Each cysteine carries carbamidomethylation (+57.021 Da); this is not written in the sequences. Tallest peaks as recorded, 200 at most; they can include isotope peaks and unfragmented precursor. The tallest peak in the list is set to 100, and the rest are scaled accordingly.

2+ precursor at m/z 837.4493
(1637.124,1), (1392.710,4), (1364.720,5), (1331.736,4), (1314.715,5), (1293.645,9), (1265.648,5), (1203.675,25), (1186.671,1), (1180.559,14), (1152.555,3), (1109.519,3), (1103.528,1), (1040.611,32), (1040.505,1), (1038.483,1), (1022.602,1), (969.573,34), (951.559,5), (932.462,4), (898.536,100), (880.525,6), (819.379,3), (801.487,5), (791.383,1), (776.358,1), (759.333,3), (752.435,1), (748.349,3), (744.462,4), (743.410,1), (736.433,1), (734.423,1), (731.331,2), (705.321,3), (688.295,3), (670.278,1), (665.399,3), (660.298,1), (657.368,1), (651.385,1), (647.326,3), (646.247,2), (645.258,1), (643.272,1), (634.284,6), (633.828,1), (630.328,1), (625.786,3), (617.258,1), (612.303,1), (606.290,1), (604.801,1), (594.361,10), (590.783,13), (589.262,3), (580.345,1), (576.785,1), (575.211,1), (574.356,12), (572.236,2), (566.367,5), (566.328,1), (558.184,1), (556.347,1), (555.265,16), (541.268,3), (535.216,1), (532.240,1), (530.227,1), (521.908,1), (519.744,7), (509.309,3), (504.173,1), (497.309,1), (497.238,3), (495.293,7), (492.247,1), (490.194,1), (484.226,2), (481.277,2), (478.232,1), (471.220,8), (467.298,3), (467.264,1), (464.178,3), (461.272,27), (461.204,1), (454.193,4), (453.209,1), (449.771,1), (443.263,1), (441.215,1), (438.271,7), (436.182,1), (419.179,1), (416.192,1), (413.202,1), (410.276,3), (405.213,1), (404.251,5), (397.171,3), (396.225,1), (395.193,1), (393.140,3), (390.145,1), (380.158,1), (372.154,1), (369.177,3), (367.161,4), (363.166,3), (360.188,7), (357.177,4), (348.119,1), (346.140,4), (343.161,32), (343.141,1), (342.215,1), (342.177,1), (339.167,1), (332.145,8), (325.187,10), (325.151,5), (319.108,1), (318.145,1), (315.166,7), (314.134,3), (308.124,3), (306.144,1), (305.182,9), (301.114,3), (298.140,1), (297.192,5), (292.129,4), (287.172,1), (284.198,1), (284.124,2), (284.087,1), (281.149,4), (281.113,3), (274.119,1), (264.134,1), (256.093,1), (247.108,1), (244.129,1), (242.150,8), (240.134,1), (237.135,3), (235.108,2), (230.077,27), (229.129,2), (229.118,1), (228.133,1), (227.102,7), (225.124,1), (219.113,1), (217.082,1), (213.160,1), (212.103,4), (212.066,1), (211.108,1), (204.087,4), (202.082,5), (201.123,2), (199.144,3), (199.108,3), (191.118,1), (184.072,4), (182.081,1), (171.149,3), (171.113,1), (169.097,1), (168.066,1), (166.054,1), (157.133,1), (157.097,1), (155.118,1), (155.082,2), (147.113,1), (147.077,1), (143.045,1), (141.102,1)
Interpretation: NDLQYAAPGGLIGVGTK - firm, 99%
PTMs: none | Calculated monoisotopic mass: 1672.8784 Da | Intensity explained: 60% | Backbone bonds with an ion: 13 of 16 | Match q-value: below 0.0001
Matched peaks: internal-AP-CO (141.102); y1 (147.113); internal-PG (155.082); internal-GV (157.097); internal-AP (169.097); internal-GL (171.113); internal-DL-CO (201.123); a2 (202.082); b2-H2O (212.066); internal-PGG (212.103); internal-GGL (228.133); internal-DL (229.118); b2 (230.077); internal-YA (235.108); internal-AAP (240.134); internal-LQ (242.150); internal-QY-CO (264.134); internal-GLI (284.198); y3-H2O (287.172); internal-QY (292.129); y3 (305.182); internal-YAA (306.144); a3 (315.166); b3-H2O (325.151); internal-PGGL (325.187); b3 (343.161); internal-DLQ (357.177); internal-QYA (363.166); y4 (404.251); internal-LQY (405.213); internal-PGGLI (438.271); y5-H2O (443.263); y10 2+ (449.771); b4-H2O (453.209); b4-NH3 (454.193); y5 (461.272); b4 (471.220); internal-PGGLIG (495.293); y6-H2O (556.347); y6 (574.356); a5 (606.290); b5-NH3 (617.258); b5 (634.284); y14-H2O 2+ (657.368); b6-NH3 (688.295); b6 (705.321); y8 (744.462); b7-NH3 (759.333); b7 (776.358); y9 (801.487); y10-H2O (880.525); y10 (898.536); y11-H2O (951.559); y11 (969.573); y12-H2O (1022.602); y12 (1040.611); y13 (1203.675); y14-NH3 (1314.715); y14 (1331.736)

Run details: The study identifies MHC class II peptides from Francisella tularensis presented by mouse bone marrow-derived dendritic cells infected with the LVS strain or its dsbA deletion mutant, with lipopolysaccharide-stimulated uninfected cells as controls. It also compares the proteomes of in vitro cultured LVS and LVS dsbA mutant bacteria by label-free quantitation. Keep in mind that nobody digested this sample with a protease before measuring it. Instrument for these spectra: Q Exactive.